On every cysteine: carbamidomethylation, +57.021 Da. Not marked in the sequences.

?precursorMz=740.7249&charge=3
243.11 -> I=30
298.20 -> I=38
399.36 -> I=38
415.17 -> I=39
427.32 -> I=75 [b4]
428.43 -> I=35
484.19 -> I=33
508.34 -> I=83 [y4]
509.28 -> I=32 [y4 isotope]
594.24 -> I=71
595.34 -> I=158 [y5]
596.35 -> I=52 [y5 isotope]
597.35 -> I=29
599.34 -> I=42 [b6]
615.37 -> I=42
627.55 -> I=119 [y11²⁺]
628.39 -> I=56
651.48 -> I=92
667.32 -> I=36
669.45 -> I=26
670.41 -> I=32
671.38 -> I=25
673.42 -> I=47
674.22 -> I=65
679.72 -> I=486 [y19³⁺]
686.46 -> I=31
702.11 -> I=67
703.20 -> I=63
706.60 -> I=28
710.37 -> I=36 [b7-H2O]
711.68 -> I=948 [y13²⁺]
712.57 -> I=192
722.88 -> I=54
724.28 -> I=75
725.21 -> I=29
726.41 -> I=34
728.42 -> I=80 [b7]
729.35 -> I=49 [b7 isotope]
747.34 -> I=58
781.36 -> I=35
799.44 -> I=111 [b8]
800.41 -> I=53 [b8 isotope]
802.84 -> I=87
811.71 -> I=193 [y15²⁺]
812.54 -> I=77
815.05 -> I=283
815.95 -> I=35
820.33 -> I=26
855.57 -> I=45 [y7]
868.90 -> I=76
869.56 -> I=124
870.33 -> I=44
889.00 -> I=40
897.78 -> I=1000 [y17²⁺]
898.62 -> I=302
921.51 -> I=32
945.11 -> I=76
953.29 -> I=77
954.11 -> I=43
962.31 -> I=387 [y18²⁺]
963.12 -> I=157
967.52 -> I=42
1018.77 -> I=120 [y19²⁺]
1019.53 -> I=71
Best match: LALEGDEAPAPATELFSPVHR
Certainty: firm
Elemental formula: C99H154N26O32 | Share of listed intensity explained: 58% | Cleavages seen: 10 of 20 | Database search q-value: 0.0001 | Neutral mass: 2219.153 Da | Order not fixed by the main ion series: L1-A2, G5-D6, P9-A10, P11-E14, L15-F16, P18-R21

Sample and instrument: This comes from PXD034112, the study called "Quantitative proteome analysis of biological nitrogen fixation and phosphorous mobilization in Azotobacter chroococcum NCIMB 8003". Conditions of this sample: organism: Azotobacter chroococcum; strain: NCIMB 8003; material: cells. Protease for the digest: trypsin. Data were collected with CID fragmentation on Orbitrap Fusion. Fragments were measured at unit resolution, so match them within 0.5 m/z.